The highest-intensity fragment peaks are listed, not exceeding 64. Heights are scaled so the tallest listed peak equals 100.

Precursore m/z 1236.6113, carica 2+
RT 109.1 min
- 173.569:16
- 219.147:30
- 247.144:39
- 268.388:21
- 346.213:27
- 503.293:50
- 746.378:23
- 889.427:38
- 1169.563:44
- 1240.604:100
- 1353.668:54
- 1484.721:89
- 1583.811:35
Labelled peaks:
  503.29 y4
  746.38 y6
  1169.56 y10
  1240.60 y11
  1353.67 y12
  1484.72 y13
  1583.81 y14
  247.14 b2
  346.21 b3
  889.43 b8
  219.15 a2
Call: VFVLDEADVMIATQGHQDQSIR
Estimated confidence: probable, 90%
Competing matches: nothing close
PTMs: none; Molecular formula: C106H170N30O36S; Monoisotopic mass: 2471.2115 Da; Precursor mass error: -1.4 ppm; Matched intensity: 94%; Cleavages seen: 9 of 21; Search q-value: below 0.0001; Order taken from the database: V1-F2, L4-D8, T13-H16, Q17-D18, Q19-R22

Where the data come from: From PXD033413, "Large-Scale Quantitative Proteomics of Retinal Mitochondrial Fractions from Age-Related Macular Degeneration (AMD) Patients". Organism of origin: Homo sapiens. Protease used: trypsin. Instrument of acquisition: Orbitrap Fusion Lumos.